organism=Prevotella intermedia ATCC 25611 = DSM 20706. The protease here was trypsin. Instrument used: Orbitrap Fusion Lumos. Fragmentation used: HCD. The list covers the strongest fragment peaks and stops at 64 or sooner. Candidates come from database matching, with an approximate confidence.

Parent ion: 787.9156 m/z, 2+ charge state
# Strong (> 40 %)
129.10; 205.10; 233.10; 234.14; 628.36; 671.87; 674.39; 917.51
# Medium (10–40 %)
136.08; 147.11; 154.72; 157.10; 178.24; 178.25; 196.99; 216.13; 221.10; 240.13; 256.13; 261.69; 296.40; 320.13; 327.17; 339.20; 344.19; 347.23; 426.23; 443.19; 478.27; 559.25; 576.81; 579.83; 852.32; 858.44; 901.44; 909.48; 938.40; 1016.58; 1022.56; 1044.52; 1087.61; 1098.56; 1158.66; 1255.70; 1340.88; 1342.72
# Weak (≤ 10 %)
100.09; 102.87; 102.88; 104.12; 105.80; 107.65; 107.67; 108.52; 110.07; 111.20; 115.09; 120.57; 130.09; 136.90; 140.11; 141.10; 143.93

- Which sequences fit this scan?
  {"TMSPAAVKDPVMISK": "99%"}

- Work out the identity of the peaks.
  - 129.10: y1-H2O
- 130.09: y1-NH3
- 147.11: y1
- 205.10: a2
- 216.13: y2-H2O
- 233.10: b2
- 234.14: y2
- 240.13: PAA internal
- 256.13: SPA internal
- 320.13: b3
- 327.17: SPAA internal
- 339.20: PAAV internal
- 347.23: y3
- 443.19: DPVM internal
- 478.27: y4
- 559.25: b6
- 579.83: y11(2+)
- 628.36: y12(2+)
- 671.87: y13(2+)
- 674.39: y6
- 901.44: b9
- 917.51: y8
- 1016.58: y9
- 1087.61: y10
- 1158.66: y11
- 1255.70: y12
- 1342.72: y13

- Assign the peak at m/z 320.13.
  m/z 320.13 represents b3, namely the first 3 residues (TMS), charge 1+.

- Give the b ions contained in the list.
  b2, b3, b6 and b9.

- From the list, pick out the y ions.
  y1, y2, y3, y4, y6, y8, y9, y10, y11, y12 and y13.

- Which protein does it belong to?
  Acyclic terpene utilization AtuA family protein (CTM53_11660, A0A0H5B911), residues 308 to 322; number of other genes with the same peptide: 8.